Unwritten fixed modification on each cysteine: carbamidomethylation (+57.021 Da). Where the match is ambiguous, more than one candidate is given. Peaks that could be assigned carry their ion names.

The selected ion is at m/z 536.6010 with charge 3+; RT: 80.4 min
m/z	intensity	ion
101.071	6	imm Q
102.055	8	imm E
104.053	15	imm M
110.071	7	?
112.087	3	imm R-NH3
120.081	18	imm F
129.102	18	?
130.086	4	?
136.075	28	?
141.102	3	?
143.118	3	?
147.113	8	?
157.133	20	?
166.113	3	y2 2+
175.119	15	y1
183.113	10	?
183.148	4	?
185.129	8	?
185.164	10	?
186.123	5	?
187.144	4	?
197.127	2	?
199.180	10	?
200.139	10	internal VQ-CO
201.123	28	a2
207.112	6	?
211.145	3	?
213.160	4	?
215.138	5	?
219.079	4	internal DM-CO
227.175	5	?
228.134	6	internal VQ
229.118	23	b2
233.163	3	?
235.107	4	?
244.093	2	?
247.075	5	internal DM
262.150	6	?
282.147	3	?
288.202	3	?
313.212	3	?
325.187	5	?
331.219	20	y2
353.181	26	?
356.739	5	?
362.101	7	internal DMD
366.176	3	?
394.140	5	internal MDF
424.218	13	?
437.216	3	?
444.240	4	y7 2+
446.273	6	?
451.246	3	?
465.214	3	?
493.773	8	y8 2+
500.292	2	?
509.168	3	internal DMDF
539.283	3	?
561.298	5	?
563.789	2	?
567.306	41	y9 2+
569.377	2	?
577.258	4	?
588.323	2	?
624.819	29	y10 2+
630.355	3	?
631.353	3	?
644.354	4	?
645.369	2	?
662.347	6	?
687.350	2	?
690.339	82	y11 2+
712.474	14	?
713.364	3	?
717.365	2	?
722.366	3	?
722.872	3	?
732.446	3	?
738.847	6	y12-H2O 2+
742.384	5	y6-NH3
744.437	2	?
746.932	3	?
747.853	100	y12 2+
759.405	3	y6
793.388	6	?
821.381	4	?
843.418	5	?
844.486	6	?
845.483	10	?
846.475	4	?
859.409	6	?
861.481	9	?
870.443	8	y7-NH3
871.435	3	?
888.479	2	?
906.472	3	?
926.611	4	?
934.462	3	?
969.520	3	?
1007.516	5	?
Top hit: IDMDFVQAELDRR
Estimated confidence: 99%
Formula: C68H110N20O23S; Calculated monoisotopic mass: 1606.7773 Da; Backbone bonds with an ion: 9 of 12; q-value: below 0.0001; Precursor neutral mass: 1606.781 Da

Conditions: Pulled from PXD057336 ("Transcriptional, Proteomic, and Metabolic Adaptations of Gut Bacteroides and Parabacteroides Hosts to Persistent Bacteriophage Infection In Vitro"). Proteolysis: trypsin. Precursors were fragmented using HCD; instrument: Orbitrap Exploris 480.